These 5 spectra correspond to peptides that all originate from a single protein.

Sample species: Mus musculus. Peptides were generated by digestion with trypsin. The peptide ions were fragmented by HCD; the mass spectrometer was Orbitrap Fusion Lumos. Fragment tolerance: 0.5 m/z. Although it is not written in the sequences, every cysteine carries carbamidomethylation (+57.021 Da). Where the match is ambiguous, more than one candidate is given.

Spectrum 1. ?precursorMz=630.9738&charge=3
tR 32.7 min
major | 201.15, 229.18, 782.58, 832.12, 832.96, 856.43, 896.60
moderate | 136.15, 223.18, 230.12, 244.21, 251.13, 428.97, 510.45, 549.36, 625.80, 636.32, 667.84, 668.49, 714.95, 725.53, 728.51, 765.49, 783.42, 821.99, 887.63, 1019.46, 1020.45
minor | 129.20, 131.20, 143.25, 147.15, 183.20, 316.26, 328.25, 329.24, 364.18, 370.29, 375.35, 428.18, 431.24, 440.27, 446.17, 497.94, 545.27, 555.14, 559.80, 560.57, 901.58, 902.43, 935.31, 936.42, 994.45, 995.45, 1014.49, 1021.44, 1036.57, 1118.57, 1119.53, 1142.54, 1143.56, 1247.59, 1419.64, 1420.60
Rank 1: VEVNDSEVYPTEREPK
Chance of being right: 99%
Marked peaks: 147.15 [y1], 244.21 [y2], 856.43 [y7], 428.97 [y7++], 1019.46 [y8], 510.45 [y8++], 1118.57 [y9], 559.80 [y9++], 1247.59 [y10], 667.84 [y11++], 725.53 [y12++], 782.58 [y13++], 832.12 [y14++], 555.14 [y14+++], 896.60 [y15++], 229.18 [b2], 328.25 [b3], 129.20 [y1-H2O], 887.63 [y15-H2O++], 201.15 [a2], 136.15 [immonium Y], 1020.45 [y8 M+1], 1119.53 [y9 M+1]

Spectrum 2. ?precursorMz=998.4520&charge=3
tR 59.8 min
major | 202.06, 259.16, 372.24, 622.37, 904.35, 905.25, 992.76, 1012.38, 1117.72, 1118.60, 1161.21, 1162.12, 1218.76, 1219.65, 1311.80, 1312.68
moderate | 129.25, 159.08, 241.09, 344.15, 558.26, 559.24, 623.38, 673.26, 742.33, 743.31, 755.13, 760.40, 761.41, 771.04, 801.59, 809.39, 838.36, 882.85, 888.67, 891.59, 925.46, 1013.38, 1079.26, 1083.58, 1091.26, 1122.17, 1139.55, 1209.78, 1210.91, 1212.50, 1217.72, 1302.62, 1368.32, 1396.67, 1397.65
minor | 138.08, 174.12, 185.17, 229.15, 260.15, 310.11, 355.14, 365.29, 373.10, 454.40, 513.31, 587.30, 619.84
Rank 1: NSGIWDSPELDRNPAEEASSSEPAGSYK
Chance of being right: 99%
Marked peaks: 310.11 [y2], 454.40 [y4], 622.37 [y6], 838.36 [y8], 925.46 [y9], 1012.38 [y10], 1083.58 [y11], 1212.50 [y12], 1117.72 [y21++], 1161.21 [y22++], 1218.76 [y23++], 1311.80 [y24++], 1368.32 [y25++], 1396.67 [y26++], 202.06 [b2], 259.16 [b3], 372.24 [b4], 558.26 [b5], 673.26 [b6], 760.40 [b7], 891.59 [b16++], 1122.17 [b21++], 1209.78 [y23-H2O++], 1302.62 [y24-H2O++], 185.17 [b2-NH3], 241.09 [b3-H2O], 355.14 [b4-NH3], 742.33 [b7-H2O], 743.31 [b7-NH3], 174.12 [a2], 992.76 [precursor-H2O+++], 159.08 [immonium W], 373.10 [b4 M+1], 623.38 [y6 M+1], 1013.38 [y10 M+1]

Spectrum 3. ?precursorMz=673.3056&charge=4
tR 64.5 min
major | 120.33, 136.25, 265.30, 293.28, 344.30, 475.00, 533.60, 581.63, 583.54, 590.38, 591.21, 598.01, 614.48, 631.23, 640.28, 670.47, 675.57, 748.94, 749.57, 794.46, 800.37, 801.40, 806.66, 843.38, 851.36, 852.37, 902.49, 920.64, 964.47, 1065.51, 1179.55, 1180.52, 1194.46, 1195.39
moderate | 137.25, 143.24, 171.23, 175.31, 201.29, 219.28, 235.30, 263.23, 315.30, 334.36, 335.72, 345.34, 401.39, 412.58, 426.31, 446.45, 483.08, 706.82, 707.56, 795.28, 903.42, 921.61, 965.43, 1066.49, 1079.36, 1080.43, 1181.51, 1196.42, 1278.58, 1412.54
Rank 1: YEEDRSAPMDFAVNTYMSHTGIR
Chance of being right: 99%
Marked peaks: 670.47 [y6], 335.72 [y6++], 801.40 [y7], 401.39 [y7++], 964.47 [y8], 1065.51 [y9], 1179.55 [y10], 590.38 [y10++], 1278.58 [y11], 640.28 [y11++], 675.57 [y12++], 748.94 [y13++], 806.66 [y14++], 581.63 [y15+++], 920.64 [y16++], 800.37 [y21+++], 843.38 [y22+++], 851.36 [b7], 426.31 [b7++], 475.00 [b8++], 1079.36 [b9], 1194.46 [b10], 598.01 [b10++], 1412.54 [b12], 706.82 [b12++], 852.37 [b7 M+1], 965.43 [y8 M+1], 1066.49 [y9 M+1], 1080.43 [b9 M+1], 1180.52 [y10 M+1], 1195.39 [b10 M+1]

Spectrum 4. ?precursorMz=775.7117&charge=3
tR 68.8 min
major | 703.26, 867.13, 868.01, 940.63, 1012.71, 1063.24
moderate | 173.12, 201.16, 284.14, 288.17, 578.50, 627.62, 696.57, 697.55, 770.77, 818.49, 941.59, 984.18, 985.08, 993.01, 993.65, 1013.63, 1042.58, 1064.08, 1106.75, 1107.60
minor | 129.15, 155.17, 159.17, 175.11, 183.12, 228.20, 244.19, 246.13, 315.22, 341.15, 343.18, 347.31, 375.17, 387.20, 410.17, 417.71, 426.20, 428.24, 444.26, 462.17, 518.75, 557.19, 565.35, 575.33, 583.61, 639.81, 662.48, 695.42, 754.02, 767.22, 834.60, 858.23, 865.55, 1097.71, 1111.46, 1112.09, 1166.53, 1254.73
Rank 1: LSTGSFPEDLLESDSSRSEIR
Chance of being right: 99%
Marked peaks: 175.11 [y1], 288.17 [y2], 834.60 [y7], 417.71 [y7++], 583.61 [y10++], 639.81 [y11++], 696.57 [y12++], 754.02 [y13++], 818.49 [y14++], 867.13 [y15++], 578.50 [y15+++], 940.63 [y16++], 627.62 [y16+++], 984.18 [y17++], 1012.71 [y18++], 1063.24 [y19++], 1106.75 [y20++], 201.16 [b2], 703.26 [y19-H2O+++], 183.12 [b2-H2O], 284.14 [b3-H2O], 428.24 [b5-H2O], 575.33 [b6-H2O], 173.12 [a2]

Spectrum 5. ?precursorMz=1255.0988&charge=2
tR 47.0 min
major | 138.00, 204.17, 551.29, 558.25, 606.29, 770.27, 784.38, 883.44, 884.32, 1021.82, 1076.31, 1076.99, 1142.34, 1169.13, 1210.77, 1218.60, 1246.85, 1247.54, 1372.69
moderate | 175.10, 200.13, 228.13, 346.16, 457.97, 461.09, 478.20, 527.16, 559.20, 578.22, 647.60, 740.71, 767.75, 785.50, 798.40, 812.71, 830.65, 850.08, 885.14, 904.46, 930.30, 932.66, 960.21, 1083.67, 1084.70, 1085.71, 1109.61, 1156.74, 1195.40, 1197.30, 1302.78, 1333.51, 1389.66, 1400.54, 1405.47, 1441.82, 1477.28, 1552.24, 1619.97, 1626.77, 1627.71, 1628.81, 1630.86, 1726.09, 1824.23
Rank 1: NIIQHFENSHQYDVPEPGTQR
Chance of being right: 98%
Marked peaks: 175.10 [y1], 461.09 [y4], 558.25 [y5], 784.38 [y7], 883.44 [y8], 1627.71 [y14], 228.13 [b2], 606.29 [b5], 1626.77 [b13], 200.13 [a2], 578.22 [a5], 559.20 [y5 M+1], 785.50 [y7 M+1], 884.32 [y8 M+1], 1628.81 [y14 M+1]

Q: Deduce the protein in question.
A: Rho guanine nucleotide exchange factor 11 (Arhgef11, Q68FM7).